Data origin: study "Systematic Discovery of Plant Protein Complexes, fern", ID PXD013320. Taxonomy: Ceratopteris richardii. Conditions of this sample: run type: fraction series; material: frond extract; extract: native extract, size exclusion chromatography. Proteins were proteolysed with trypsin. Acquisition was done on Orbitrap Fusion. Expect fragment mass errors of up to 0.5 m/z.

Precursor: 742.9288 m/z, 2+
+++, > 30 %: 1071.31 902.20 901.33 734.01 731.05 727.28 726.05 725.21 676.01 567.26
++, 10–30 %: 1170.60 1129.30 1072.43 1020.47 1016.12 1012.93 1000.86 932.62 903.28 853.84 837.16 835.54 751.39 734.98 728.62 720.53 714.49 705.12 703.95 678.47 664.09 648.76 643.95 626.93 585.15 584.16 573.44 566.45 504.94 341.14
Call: SNIVGLPVAM(ox)LLNK (probable)
Modifications: oxidation on M10
Elemental formula: C66H117N17O19S
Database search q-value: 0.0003
Protein match: Methenyltetrahydrofolate cyclohydrolase (KP509_29G084700, A0A8T2R9S2)
Residues: 176-189
Measured neutral mass: 1483.843 Da
Explained peaks: b6-NH3+ 567.26, b6+ 584.16, b7-NH3+ 664.09, y6+ 705.12, precursor-H2O++ 734.01, y8+ 901.33, y8+ 13C 902.20, y10+ 1071.31, y10+ 13C 1072.43, y11+ 1170.60